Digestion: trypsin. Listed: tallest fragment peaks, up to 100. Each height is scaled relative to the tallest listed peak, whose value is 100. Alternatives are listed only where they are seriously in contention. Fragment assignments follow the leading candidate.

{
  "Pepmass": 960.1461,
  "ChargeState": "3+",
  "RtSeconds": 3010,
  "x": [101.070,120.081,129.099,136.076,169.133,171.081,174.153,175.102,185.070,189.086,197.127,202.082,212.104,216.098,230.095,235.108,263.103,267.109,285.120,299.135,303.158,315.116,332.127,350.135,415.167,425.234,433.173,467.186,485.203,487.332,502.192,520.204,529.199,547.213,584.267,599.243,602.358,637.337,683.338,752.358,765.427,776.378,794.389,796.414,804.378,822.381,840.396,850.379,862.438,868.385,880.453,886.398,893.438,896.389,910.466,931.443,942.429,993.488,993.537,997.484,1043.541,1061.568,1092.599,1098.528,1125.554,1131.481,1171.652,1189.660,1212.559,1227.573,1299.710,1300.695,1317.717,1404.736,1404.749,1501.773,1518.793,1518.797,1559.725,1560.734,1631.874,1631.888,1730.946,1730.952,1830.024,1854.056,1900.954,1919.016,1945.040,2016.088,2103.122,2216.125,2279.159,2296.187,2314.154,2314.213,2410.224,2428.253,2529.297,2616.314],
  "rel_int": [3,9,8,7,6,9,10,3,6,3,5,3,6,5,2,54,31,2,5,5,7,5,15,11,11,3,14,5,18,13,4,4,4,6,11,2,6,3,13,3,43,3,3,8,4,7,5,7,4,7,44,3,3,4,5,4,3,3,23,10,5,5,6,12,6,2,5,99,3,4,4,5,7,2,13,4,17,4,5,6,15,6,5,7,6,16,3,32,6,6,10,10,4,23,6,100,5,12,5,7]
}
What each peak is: 487.33 = y4+; 602.36 = y5+; 765.43 = y6+; 880.45 = y7+; 993.54 = y8+; 1092.60 = y9+; 1189.66 = y10+; 1317.72 = y11+; 1404.75 = y12+; 1518.79 = y13+; 1631.87 = y14+; 1730.95 = y15+; 1830.02 = y16+; 1945.04 = y17+; 2016.09 = y18+; 2103.12 = y19+; 2314.21 = y21+; 2428.25 = y22+; 2529.30 = y23+; 2616.31 = y24+; 263.10 = b2+; 350.14 = b3+; 862.44 = y7-H2O+; 1171.65 = y10-H2O+; 1299.71 = y11-H2O+; 1300.70 = y11-NH3+; 1501.77 = y13-NH3+; 1043.54 = y19-NH3++; 2296.19 = y21-H2O+; 2410.22 = y22-H2O+; 332.13 = b3-H2O+; 433.17 = b4-H2O+; 547.21 = b5-H2O+; 235.11 = a2+; 169.13 = int(PV-CO); 189.09 = int(ST); 197.13 = int(PV); 202.08 = int(NS); 212.10 = int(NP); 216.10 = int(TN); 299.14 = int(PNS); 485.20 = int(PNSAD); 584.27 = int(PNSADV); 101.07 = immonium Q; 120.08 = immonium F; 136.08 = immonium Y
Match: DFSTNPNSADVVLNSQPVLN(+0.98)YDALRK [99%]
Modifications: deamidation on N20
Monoisotopic mass: 2877.4145 Da
Precursor error: +0.7 ppm
Intensity explained: 69%
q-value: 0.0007
Measured neutral mass: 2877.416 Da
Stretches of unproven order: D1-F2, P6-N7, A23-K26